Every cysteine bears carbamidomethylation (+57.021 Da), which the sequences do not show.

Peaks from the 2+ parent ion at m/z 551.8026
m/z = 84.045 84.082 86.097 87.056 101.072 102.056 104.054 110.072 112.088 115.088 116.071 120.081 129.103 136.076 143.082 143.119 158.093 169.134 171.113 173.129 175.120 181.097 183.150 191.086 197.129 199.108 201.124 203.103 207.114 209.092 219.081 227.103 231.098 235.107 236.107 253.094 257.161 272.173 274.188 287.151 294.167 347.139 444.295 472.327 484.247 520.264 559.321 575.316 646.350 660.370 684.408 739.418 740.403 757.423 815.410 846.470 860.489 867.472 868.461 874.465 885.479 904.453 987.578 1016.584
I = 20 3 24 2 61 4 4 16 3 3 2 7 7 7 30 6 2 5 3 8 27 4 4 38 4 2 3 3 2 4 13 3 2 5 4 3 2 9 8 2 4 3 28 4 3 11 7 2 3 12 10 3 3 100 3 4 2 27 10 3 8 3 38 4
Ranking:
#1 DFRPDAIIR: 0.98
PTMs: none
Chemical formula: C49H79N15O14
Calculated mass: 1101.5931 Da
Error: -2.2 ppm
Bonds covered: 5 of 8
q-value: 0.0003
Protein: L-noviosyl transferase (novM2, A0ABY3YWG7)
Protein's organism: Streptomyces rimosus
Observed mass: 1101.591 Da
Order taken from the database: F2-R3, P4-D5, A6-I7
Fragment assignments:
* 86.097 = imm. L/I
* 112.088 = imm. R-NH3
* 120.081 = imm. F
* 158.093 = y1-NH3
* 175.120 = y1
* 235.107 = a2
* 472.327 = y4
* 684.408 = y6
* 815.410 = b7
* 987.578 = y8

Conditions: Sample from Streptomyces rimosus subsp. rimosus. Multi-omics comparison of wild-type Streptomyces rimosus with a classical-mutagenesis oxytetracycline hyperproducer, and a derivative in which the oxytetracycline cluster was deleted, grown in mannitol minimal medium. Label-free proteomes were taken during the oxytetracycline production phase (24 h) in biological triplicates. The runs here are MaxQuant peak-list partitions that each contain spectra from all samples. Conditions of this sample: material: cells. The digestion used trypsin. Mass spectrometer used: Q Exactive HF. Multiply charged fragments may be listed at their singly charged m/z, since the data were charge-deconvoluted.